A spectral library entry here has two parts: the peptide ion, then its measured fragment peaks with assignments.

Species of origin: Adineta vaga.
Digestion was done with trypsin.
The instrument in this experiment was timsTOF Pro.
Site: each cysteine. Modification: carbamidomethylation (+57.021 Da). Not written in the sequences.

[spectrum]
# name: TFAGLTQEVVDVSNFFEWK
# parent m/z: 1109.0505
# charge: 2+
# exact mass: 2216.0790
#Product m/z,I(rel),label
221.129,0.051,a(2)
249.123,0.055,b(2)
333.193,0.113,y(2)
343.201,0.061,
377.185,0.101,b(4)
408.233,0.063,
450.245,0.109,
458.209,0.166,
462.272,0.201,a(5)
472.257,0.136,b(5)-H2O
490.267,0.182,b(5)
495.259,0.079,
529.243,0.061,
532.238,0.081,
540.341,0.107,
551.294,0.150,
571.293,0.157,
573.301,0.130,b(6)-H2O
580.354,0.072,
591.313,0.088,b(6)
592.351,0.122,
597.303,0.125,
608.344,0.270,
609.311,0.098,y(4)
614.334,0.293,
642.329,0.797,
668.401,0.142,
672.319,0.059,
679.359,0.103,
684.374,0.066,
701.367,0.080,b(7)-H2O
710.391,0.119,
719.371,0.112,b(7)
727.421,0.266,
731.896,0.555,
755.415,1.000,
781.484,0.085,
820.427,0.064,
826.422,0.086,
831.405,0.070,
848.414,0.237,b(8)
849.430,0.060,
852.485,0.056,
870.415,0.098,y(6)
909.538,0.079,
929.459,0.081,
929.485,0.064,b(9)-H2O
939.506,0.058,
947.491,0.180,b(9)
957.447,0.172,y(7)
962.522,0.078,
985.484,0.176,
1046.555,0.132,b(10)
1056.528,0.140,y(8)
1100.050,0.064,parent-H2O²⁺
1102.576,0.058,
1111.550,0.093,
1171.541,0.149,y(9)
1260.643,0.057,b(12)
1270.610,0.077,y(10)
1271.611,0.077,y(10) 13C
1369.682,0.087,y(11)
1371.687,0.058,
1462.779,0.702,
Match probability: 0.99

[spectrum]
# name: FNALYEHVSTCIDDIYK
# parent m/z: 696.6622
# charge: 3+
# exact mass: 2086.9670
#Product m/z,I(rel),label
249.159,0.050,
262.118,0.203,b(2)
288.136,0.104,
310.176,0.079,y(2)
316.128,0.066,b(3)-NH3
333.157,0.351,b(3)
384.206,0.077,
401.219,0.423,
423.265,0.123,y(3)
429.691,0.067,b(7)-NH3²⁺
430.171,0.148,YEH internal
516.231,0.051,
529.243,0.190,YEHV internal
532.754,0.049,
538.286,0.112,y(4)
543.261,0.058,
550.740,0.049,
564.271,0.049,
570.292,0.048,
586.306,0.080,
598.265,0.094,
614.294,0.142,
614.332,0.070,
617.266,0.077,
650.296,0.058,
653.316,0.135,y(5)
655.315,0.058,
661.800,0.049,b(11)²⁺
675.820,0.382,y(11)²⁺
684.988,0.092,
686.252,0.050,
691.317,0.055,
693.250,0.049,
698.386,0.048,
698.793,0.051,
701.343,0.066,
702.810,0.067,
713.367,0.169,
714.361,0.109,
728.334,0.078,
732.841,0.052,
740.338,0.180,y(12)²⁺
766.393,0.203,y(6)
767.387,0.056,
782.382,0.077,
813.367,0.121,y(13)-NH3²⁺
821.875,0.746,y(13)²⁺
823.351,0.067,
878.418,0.597,y(14)²⁺
879.935,0.061,
902.426,0.052,
904.862,0.050,
913.933,1.000,y(15)²⁺
926.433,0.079,y(7)
927.426,0.115,
955.438,0.062,
961.933,0.062,
962.444,0.193,b(16)-H2O²⁺
970.954,0.604,y(16)²⁺
970.979,0.068,
1027.470,0.124,y(8)
1114.507,0.365,y(9)
1144.532,0.050,b(10)-H2O
1215.580,0.132,
Match probability: 0.99

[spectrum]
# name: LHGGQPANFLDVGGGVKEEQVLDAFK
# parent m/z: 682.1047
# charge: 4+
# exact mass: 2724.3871
#Product m/z,I(rel),label
234.123,0.031,
295.655,0.035,b(6)²⁺
365.219,0.087,y(3)
376.188,0.039,FLD internal
379.682,0.034,b(8)-NH3²⁺
382.217,0.042,
385.189,0.033,
461.734,0.106,b(9)²⁺
465.262,0.071,
480.248,0.035,y(4)
490.231,0.034,NFLD internal
493.253,0.442,b(5)
494.249,0.030,
557.290,0.055,
575.648,0.031,
586.274,0.034,
593.336,0.053,y(5)
596.313,0.078,
632.864,0.031,
633.344,0.035,a(7)
633.374,0.055,
640.701,0.031,
658.314,0.100,
661.323,0.033,
661.346,0.199,b(7)
669.042,0.029,
678.052,0.038,
683.718,1.000,
683.818,0.033,
689.278,0.031,
692.408,0.040,y(6)
709.320,0.031,
710.383,0.048,y(13)²⁺
721.878,0.035,
730.384,0.059,y(14)-NH3²⁺
738.887,0.265,y(14)²⁺
741.393,0.029,
747.392,0.057,a(8)
757.387,0.030,b(8)-H2O
771.427,0.032,
775.387,0.265,b(8)
785.414,0.139,
787.381,0.039,
788.422,0.097,y(15)²⁺
837.400,0.033,
837.432,0.045,y(16)-NH3²⁺
845.940,0.273,y(16)²⁺
902.475,0.136,y(17)²⁺
907.500,0.051,
916.499,0.073,
922.452,0.086,b(9)
923.458,0.120,
931.561,0.052,
949.499,0.041,y(8)
952.514,0.066,
956.503,0.033,
961.028,0.044,
1021.582,0.032,
1033.042,0.032,y(19)²⁺
1033.536,0.054,y(19)²⁺ 13C
1078.544,0.055,y(9)
1150.555,0.052,b(11)
1206.629,0.039,y(10)
1207.643,0.043,y(10) 13C
Match probability: 0.99